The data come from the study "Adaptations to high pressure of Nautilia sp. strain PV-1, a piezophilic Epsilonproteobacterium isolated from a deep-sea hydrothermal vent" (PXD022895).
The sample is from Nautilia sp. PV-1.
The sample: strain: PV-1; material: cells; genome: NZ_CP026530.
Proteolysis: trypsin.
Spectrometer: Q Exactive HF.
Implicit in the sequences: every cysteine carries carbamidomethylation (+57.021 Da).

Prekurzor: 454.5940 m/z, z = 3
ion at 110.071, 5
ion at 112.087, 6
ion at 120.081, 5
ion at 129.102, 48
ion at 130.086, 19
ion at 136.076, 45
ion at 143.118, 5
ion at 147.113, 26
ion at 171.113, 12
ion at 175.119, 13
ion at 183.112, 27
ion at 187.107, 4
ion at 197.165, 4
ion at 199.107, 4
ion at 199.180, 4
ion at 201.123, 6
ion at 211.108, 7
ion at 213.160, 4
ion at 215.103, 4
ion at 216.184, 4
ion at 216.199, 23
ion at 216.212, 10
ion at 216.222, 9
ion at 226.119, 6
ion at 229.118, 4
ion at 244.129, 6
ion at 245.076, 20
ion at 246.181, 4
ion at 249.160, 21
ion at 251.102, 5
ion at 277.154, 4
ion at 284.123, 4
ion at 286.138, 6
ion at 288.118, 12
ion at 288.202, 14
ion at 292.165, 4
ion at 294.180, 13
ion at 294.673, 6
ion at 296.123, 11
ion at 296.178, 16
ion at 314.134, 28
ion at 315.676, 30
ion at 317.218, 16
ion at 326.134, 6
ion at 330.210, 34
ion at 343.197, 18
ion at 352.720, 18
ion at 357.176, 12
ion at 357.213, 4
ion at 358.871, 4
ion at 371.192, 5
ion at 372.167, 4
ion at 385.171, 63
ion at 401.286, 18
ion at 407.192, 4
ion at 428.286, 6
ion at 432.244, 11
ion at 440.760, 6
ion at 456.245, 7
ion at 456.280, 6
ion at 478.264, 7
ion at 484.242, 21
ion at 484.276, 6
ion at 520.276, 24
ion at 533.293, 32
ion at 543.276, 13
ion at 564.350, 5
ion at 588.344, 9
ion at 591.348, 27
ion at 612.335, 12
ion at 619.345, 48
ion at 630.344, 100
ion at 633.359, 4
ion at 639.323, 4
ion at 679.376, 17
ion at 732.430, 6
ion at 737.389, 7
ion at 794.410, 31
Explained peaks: {"147.113": "y1+", "246.181": "y2+", "317.218": "y3+", "432.244": "y4+", "533.293": "y5+", "630.344": "y6+", "315.676": "y6++", "277.154": "b2+", "520.276": "b4+", "619.345": "b5+", "732.430": "b6+", "129.102": "y1-H2O+", "130.086": "y1-NH3+", "612.335": "y6-H2O+", "249.160": "a2+", "591.348": "a5+", "286.138": "internal DAV", "288.118": "internal TDA", "296.123": "internal PTD-H2O", "314.134": "internal PTD", "343.197": "internal KDV", "385.171": "internal PTDA", "407.192": "internal YKD", "456.280": "internal KDVL", "484.242": "internal PTDAV", "136.076": "immonium Y"}
What it could be:
- LYKDVLPTDAVK [99%]
Formula: C63H104N14O19 | Calculated mass: 1360.7602 Da | Precursor error: -0.0 ppm | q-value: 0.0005 | Protein: Uncharacterized protein (NAMH_0283, B9L7U9) | Position in protein: 36-47 | Measured neutral mass: 1360.760 Da